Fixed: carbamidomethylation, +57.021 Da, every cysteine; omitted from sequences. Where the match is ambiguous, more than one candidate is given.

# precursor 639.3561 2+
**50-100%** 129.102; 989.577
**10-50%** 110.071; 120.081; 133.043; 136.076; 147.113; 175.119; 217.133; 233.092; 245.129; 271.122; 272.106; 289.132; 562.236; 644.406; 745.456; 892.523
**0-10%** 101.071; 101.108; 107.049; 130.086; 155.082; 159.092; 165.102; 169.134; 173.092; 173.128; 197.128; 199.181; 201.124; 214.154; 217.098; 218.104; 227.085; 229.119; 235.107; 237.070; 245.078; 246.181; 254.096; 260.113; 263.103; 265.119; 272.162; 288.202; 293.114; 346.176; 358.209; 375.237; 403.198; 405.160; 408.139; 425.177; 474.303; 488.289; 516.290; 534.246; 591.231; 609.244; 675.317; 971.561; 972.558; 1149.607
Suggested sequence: KCPFTGLVSIR, probability 0.99
Chemical formula: C57H96N16O15S
Calculated mass: 1276.6962 Da
Precursor mass error: +1.1 ppm
Explained intensity: 42%
Bond coverage: 9 of 10
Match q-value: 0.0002
Precursor neutral mass: 1276.698 Da
Residues the ladder does not order: G6-L7
What each peak is:
175.12	y1
288.20	y2
375.24	y3
474.30	y4
644.41	y6
745.46	y7
892.52	y8
989.58	y9
1149.61	y10
289.13	b2
358.21	y3-NH3
971.56	y9-H2O
972.56	y9-NH3
271.12	b2-H2O
272.11	b2-NH3
101.11	a1
272.16	int. TGL
346.18	int. PFT
403.20	int. PFTG
405.16	int. CPF
120.08	imm(F)
133.04	imm(C(cam))

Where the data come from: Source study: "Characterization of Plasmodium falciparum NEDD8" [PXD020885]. The sample was taken from Saccharomyces cerevisiae. Experimental condition: strain: BY4741; material: anti-HA immunoprecipitate of cell lysate; genotype: rub1 deletion expressing HA-tagged P. falciparum NEDD8; treatment: anti-HA immunoprecipitation; medium: YPD; extract: in-gel tryptic digest. Protease used: trypsin. Setup: Q Exactive HF, HCD.